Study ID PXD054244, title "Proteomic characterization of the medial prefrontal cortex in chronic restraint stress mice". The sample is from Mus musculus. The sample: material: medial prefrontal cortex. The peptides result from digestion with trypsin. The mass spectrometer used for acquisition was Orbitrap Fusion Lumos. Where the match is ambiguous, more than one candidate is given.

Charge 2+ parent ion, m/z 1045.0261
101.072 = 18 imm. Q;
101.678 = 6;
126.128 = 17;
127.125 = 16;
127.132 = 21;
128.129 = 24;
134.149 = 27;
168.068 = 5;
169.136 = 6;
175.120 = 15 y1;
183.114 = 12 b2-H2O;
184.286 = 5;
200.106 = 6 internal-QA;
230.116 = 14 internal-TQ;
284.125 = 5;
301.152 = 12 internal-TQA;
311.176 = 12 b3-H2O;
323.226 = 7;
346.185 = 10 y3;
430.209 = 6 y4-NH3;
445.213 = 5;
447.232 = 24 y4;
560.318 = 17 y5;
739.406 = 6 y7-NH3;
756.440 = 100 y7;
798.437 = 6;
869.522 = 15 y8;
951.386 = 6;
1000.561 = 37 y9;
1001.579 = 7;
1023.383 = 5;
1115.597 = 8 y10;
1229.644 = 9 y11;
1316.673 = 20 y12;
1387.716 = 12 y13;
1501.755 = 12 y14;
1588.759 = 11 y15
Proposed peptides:
1. VTQATSNASNDMLPVITGNR	99%
Formula: C85H145N27O32S; Calculated mass: 2088.0270 Da; Explained intensity: 69%; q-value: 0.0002; Measured neutral mass: 2088.038 Da; Residues whose order the peaks leave open: V1-T5, P14-V15, G18-N19